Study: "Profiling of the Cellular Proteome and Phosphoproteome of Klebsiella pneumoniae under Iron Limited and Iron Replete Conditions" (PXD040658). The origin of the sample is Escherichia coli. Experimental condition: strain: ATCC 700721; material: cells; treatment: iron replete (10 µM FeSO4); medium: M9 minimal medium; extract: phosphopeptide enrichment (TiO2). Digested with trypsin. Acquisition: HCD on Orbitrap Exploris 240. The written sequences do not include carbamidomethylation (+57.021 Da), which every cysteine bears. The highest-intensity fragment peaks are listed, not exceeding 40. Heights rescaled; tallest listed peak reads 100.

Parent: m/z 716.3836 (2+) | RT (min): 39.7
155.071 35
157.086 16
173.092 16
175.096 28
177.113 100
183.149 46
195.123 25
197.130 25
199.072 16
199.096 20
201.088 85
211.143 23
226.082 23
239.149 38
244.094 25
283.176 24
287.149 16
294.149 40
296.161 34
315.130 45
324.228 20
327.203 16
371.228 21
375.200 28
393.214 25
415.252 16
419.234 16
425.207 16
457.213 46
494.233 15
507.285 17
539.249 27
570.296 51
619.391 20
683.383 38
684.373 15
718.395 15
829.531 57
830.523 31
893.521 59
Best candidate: [Gln->pyro-Glu]-QIAENPILLYM[Oxidation]K
Confidence: 99%
Other candidates: none in contention
Monoisotopic mass: 1430.7479 Da
Cleavages seen: 7 of 11
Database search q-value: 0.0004
Taxon: Escherichia coli
Peak labels: 197.130 a2 | 294.149 y2 | 296.161 b3 | 315.130 int. AEN | 324.228 int. PIL | 393.214 y3-CH4SO | 425.207 b4 | 457.213 y3 | 539.249 b5 | 570.296 y4 | 683.383 y5 | 893.521 y7